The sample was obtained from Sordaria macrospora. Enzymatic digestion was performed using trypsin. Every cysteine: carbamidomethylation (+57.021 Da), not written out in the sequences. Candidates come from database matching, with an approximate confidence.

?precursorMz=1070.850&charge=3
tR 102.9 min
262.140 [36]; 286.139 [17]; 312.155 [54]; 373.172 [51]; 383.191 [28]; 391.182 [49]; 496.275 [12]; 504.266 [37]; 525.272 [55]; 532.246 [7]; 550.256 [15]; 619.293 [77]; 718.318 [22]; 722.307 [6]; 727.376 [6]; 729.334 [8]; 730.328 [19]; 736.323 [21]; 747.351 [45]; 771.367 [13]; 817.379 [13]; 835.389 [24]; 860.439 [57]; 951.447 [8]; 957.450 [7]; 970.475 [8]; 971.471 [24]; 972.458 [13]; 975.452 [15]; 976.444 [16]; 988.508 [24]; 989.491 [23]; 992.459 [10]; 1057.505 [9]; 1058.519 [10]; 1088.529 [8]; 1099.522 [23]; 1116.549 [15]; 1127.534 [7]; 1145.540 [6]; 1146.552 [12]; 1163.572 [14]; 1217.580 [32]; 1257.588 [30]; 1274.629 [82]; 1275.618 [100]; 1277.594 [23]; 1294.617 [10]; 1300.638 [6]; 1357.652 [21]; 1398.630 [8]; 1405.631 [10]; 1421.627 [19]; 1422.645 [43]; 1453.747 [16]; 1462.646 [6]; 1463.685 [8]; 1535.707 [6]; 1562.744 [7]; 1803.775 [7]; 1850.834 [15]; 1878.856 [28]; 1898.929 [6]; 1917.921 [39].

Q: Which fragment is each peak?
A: 262.140 (y(2)+), 286.139 (b(3)+), 312.155 (int PVD), 373.172 (y(3)-H2O+), 383.191 (int PVDA), 391.182 (y(3)+), 496.275 (int PVDAL), 504.266 (y(4)+), 532.246 (b(5)-H2O+), 550.256 (b(5)+), 619.293 (y(5)+), 718.318 (b(6)-H2O+), 729.334 (y(6)-H2O+), 730.328 (y(6)-NH3+), 736.323 (b(6)+), 747.351 (y(6)+), 817.379 (b(7)-H2O+), 835.389 (b(7)+), 860.439 (y(7)+), 970.475 (y(8)-H2O+), 971.471 (y(8)-NH3+), 975.452 (b(9)-H2O+), 988.508 (y(8)+), 1088.529 (b(10)-H2O+), 1099.522 (y(9)-NH3+), 1116.549 (y(9)+), 1145.540 (b(11)-H2O+), 1163.572 (b(11)+), 1217.580 (y(10)+), 1257.588 (y(11)-NH3+), 1274.629 (y(11)+), 1294.617 (b(12)+), 1357.652 (y(12)-CH4SO+), 1898.929 (y(17)-H2O+)

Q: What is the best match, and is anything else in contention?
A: LGDYTWVGTLGMPVDALM[+15.9949]GTQQLQDIEDK
Confidence: 0.98